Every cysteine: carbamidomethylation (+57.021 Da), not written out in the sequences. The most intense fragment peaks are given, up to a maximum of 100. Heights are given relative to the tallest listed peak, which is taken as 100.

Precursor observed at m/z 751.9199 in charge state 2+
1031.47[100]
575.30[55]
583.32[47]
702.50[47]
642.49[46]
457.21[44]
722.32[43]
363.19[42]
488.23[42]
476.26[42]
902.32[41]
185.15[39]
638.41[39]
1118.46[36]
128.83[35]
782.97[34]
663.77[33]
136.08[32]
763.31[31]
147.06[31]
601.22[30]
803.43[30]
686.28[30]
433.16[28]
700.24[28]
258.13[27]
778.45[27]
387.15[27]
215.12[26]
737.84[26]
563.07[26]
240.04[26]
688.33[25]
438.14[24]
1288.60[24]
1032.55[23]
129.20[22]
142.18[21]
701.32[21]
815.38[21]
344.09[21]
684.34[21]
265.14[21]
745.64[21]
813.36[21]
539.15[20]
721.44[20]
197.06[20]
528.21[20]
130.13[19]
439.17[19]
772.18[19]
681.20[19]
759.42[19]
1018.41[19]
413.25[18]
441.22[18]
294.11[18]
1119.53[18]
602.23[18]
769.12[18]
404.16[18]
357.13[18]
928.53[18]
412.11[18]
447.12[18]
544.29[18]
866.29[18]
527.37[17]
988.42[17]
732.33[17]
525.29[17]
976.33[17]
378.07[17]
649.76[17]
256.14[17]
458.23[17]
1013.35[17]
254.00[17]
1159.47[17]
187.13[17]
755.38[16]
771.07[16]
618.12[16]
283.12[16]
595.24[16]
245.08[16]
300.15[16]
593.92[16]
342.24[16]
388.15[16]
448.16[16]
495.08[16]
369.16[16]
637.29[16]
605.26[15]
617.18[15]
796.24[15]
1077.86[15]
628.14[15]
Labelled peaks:
147.06,y1
363.19,y3
476.26,y4
575.30,y5
688.33,y6
803.43,y7
902.32,y8
1031.47,y9
1159.47,y10
1288.60,y11
215.12,b2
344.09,b3
601.22,b5
700.24,b6
815.38,b7
928.53,b8
258.13,y2-H2O
197.06,b2-H2O
583.32,b5-H2O
187.13,a2
1032.55,y9+i
Rank 1: LTEKEVDIVLSEK
Confidence: firm, 99%
Alternatives: none
Modifications: none | Precursor error: +0.9 ppm | Share of listed intensity explained: 28% | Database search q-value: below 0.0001 | From protein: Uncharacterized AAA domain-containing protein ycf46 (Tery_1047, Q117A5) | Species: Trichodesmium erythraeum | Neutral mass: 1501.825 Da | Order not fixed by the main ion series: L1-T2, S11-E12

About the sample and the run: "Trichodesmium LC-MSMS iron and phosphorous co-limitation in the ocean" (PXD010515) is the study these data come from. Species of origin: Trichodesmium erythraeum IMS101. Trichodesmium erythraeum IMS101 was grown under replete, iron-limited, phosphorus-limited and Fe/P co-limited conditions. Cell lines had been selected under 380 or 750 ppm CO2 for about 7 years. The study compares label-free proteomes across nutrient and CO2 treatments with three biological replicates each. The sample: strain: IMS101. The peptides result from digestion with trypsin. Instrument | Orbitrap Fusion. Low-resolution MS/MS; allow 0.5 m/z on fragment masses.